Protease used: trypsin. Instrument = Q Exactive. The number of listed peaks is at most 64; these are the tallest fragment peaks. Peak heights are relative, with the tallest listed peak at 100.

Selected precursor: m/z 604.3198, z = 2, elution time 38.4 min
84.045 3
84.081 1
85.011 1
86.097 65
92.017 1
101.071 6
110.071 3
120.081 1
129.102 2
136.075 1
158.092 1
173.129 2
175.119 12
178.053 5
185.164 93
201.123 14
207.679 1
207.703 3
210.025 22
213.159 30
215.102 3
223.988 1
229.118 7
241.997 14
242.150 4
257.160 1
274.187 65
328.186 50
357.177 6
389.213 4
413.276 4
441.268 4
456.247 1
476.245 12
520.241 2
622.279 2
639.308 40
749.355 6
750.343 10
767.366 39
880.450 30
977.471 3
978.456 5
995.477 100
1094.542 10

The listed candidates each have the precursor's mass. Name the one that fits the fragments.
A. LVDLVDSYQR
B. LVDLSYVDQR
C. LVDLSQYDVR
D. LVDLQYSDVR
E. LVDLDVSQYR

D, i.e. LVDLQYSDVR. Match counts for b and y ions: 8 for A, 8 for B, 10 for C, 12 for D and 8 for E.

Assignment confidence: 0.99
Assignments:
84.05  imm Q-NH3
86.10  imm L/I
101.07  imm Q
136.08  imm Y
158.09  y(1)-NH3
175.12  y(1)
185.16  a(2)
201.12  internal DL-CO
213.16  b(2)
215.10  internal VD
229.12  internal DL
242.15  internal LQ
257.16  y(2)-NH3
274.19  y(2)
328.19  b(3)
357.18  internal DLQ
389.21  y(3)
413.28  a(4)
441.27  b(4)
456.25  internal VDLQ
476.25  y(4)
520.24  internal DLQY
622.28  y(5)-NH3
639.31  y(5)
749.36  y(6)-H2O
750.34  y(6)-NH3
767.37  y(6)
880.45  y(7)
977.47  y(8)-H2O
978.46  y(8)-NH3
995.48  y(8)
1094.54  y(9)